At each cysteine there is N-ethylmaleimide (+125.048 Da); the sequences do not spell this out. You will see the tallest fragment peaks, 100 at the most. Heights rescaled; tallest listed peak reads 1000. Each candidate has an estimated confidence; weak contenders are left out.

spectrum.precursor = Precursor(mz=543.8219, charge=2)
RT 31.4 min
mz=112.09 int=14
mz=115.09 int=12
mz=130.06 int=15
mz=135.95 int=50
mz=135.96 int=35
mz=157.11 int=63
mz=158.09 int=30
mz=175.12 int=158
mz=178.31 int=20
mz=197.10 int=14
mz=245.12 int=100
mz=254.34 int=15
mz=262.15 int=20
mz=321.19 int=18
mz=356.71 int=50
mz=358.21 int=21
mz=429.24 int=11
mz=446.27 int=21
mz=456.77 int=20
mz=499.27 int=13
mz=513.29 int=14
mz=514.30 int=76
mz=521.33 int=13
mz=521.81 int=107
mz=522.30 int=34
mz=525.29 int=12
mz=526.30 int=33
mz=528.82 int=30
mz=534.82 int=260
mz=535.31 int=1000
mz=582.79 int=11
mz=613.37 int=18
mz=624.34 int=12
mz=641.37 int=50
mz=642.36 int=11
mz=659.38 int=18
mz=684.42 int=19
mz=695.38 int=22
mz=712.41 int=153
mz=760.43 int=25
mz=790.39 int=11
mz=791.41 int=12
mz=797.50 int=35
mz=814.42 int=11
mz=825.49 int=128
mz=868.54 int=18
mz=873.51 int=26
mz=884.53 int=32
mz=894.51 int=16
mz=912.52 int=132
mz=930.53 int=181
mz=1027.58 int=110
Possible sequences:
* RGLTNVAISR (99%)
Modifications: none
Molecular formula: C45H83N17O14
Calculated monoisotopic mass: 1085.6305 Da
Error: -1.2 ppm
Intensity explained: 80%
Cleavages seen: 8 of 9
Residues whose order the peaks leave open: N5-V6
Assignments: imm(R-NH3) (112.09), y1-H2O (157.11), y1-NH3 (158.09), y1 (175.12), b2-NH3 (197.10), y2-NH3 (245.12), y2 (262.15), b6++ (321.19), b7++ (356.71), y3-NH3 (358.21), y4-NH3 (429.24), y4 (446.27), b9++ (456.77), p-H2O++ (534.82), p-NH3++ (535.31), b6-NH3 (624.34), b6 (641.37), y6 (659.38), a7 (684.42), b7-NH3 (695.38), b7 (712.41), y7 (760.43), a8 (797.50), b8 (825.49), y8 (873.51), a9 (884.53), b9-H2O (894.51), b9 (912.52), y9 (930.53)

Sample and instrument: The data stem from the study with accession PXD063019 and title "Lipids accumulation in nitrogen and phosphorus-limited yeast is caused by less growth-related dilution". Species listed for the study: Yarrowia lipolytica and Rhodotorula toruloides. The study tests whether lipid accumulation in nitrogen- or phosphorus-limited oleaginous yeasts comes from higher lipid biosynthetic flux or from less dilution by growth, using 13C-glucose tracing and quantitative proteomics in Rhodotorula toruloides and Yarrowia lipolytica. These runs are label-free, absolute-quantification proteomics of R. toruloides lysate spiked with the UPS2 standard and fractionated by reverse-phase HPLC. Sample conditions: strain: IFO0880; material: cells; method: label-free data-dependent acquisition, Orbitrap Fusion Lumos. Protein digestion was performed with trypsin. Peptides were fragmented with HCD.